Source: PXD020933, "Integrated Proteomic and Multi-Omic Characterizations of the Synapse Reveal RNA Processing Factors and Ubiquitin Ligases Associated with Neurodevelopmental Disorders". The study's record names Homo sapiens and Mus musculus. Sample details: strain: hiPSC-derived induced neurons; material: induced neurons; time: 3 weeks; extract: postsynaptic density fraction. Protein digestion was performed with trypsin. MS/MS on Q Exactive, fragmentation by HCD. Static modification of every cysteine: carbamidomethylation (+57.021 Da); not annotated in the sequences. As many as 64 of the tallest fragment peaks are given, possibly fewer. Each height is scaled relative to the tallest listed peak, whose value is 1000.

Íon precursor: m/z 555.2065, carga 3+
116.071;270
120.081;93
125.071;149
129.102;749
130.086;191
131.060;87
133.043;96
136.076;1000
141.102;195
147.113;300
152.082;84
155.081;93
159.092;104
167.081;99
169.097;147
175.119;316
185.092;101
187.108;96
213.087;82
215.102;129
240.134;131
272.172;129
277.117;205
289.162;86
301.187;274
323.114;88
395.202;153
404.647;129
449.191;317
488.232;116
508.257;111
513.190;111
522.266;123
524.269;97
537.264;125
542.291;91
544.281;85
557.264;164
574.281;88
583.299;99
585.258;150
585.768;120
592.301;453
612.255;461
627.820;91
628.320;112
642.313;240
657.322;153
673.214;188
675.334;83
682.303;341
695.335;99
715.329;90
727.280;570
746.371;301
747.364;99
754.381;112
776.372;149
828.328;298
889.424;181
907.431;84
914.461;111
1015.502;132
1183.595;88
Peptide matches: {"NTHCCYTDYCNR": 0.99}
Chemical formula: C65H94N22O24S3
Calculated monoisotopic mass: 1662.5973 Da
Matched intensity: 29%
Backbone bonds with an ion: 8 of 11
Protein match: Activin receptor type-1B (ACVR1B, P36896)
Measured neutral mass: 1662.598 Da
Order taken from the database: N1-C4
Interpreted peaks: 136.076 [imm(Y)] | 727.280 [y5] | 612.255 [y4] | 449.191 [y3] | 175.119 [y1] | 828.328 [y6] | 673.214 [b5] | 513.190 [b4] | 133.043 [imm(C(cam))] | 289.162 [y2]